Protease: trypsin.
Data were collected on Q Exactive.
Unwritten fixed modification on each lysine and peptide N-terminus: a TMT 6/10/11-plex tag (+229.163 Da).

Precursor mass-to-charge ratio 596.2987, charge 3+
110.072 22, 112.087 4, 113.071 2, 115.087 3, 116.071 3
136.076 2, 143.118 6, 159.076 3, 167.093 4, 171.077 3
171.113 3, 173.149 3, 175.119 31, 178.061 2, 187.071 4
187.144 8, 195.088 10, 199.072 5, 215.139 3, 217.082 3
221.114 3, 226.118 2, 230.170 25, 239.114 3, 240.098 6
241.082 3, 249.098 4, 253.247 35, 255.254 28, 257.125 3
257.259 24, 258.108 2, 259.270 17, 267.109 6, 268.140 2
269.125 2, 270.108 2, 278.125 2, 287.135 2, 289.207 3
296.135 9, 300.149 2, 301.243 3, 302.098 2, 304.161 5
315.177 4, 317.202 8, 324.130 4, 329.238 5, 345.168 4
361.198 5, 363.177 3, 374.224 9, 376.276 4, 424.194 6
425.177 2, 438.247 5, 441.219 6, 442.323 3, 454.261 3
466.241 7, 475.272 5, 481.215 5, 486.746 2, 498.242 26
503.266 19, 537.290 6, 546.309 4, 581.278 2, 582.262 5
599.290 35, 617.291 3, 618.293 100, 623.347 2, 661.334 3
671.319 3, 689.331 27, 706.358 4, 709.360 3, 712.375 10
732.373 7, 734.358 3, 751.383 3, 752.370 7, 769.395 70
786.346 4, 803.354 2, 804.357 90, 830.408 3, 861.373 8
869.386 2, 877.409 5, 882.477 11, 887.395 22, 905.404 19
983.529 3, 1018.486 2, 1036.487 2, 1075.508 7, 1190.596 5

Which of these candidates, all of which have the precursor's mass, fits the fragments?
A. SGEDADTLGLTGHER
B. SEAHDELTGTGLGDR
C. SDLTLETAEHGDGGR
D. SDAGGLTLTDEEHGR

Candidate A, SGEDADTLGLTGHER.

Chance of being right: 0.99
Annotation:
110.072	Imm-H
112.087	Imm-R-NH3
143.118	int LG-CO
159.076	int TG
167.093	int GH-CO
171.113	int LG
175.119	y1
187.071	int GE
187.144	int TL-CO
195.088	int GH
199.072	int DT-H2O
215.139	int TL
217.082	int DT
221.114	y3++
230.170	whole tag
239.114	int HE-CO
249.098	int HE-H2O
267.109	int HE
278.125	int TGH-H2O
287.135	y2-NH3
289.207	a1
296.135	int TGH
300.149	y5++
302.098	int GED
304.161	y2
317.202	b1
324.130	int GHE
374.224	b2
424.194	y3-NH3
425.177	int TGHE
441.219	y3
475.272	a3
481.215	y4-NH3
498.242	y4
503.266	b3
581.278	y5-H2O
582.262	y5-NH3
599.290	y5
618.293	b4
661.334	a5
671.319	b5-H2O
689.331	b5
712.375	y6
751.383	y7-H2O
752.370	y7-NH3
769.395	y7
786.346	b6-H2O
804.357	b6
877.409	a7
882.477	y8
887.395	b7-H2O
905.404	b7
983.529	y9
1018.486	b8
1075.508	b9